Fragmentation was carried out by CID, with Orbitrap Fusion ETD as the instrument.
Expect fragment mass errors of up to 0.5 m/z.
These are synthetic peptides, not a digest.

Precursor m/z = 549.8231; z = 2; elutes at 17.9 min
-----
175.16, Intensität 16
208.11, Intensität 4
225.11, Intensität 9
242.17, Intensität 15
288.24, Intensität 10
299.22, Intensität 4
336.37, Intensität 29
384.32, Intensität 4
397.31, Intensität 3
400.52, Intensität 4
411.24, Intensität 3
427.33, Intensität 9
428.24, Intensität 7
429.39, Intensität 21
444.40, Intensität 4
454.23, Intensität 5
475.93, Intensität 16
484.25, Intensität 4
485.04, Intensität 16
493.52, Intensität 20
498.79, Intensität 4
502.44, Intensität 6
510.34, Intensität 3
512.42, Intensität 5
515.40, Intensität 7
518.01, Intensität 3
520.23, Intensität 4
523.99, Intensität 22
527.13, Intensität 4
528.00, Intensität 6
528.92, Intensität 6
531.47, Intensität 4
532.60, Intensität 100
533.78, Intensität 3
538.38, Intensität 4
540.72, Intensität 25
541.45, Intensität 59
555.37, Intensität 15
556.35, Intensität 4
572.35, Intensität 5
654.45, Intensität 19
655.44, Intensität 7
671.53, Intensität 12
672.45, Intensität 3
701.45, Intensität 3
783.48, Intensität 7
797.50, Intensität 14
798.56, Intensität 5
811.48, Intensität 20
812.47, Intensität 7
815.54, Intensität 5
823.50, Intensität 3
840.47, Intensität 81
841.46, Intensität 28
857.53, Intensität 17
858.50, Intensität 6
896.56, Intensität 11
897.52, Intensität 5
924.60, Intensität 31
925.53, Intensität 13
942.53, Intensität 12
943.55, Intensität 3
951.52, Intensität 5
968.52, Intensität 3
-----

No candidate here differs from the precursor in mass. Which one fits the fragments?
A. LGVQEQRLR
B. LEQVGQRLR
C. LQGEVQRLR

Candidate C. b and y ions matched to peaks: 10 for A, 9 for B and 17 for C.

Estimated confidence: very strong
What each peak is:
mz,ion
840.47,y7-NH3
924.60,b8
336.37,y5^2
841.46,y7-NH3+i
540.72,prec-H2O^2
429.39,y7^2
493.52,y8^2
811.48,b7
654.45,y5-NH3
857.53,y7
175.16,y1
555.37,y4-NH3
242.17,b2
925.53,b8+i
671.53,y5
896.56,a8
288.24,y2
427.33,y3-NH3
225.11,b2-NH3
428.24,b4
812.47,b7+i
858.50,y7+i
572.35,y4
556.35,y4-NH3+i
299.22,b3
444.40,y3
968.52,y8-NH3
672.45,y5+i
411.24,b4-NH3
510.34,b5-NH3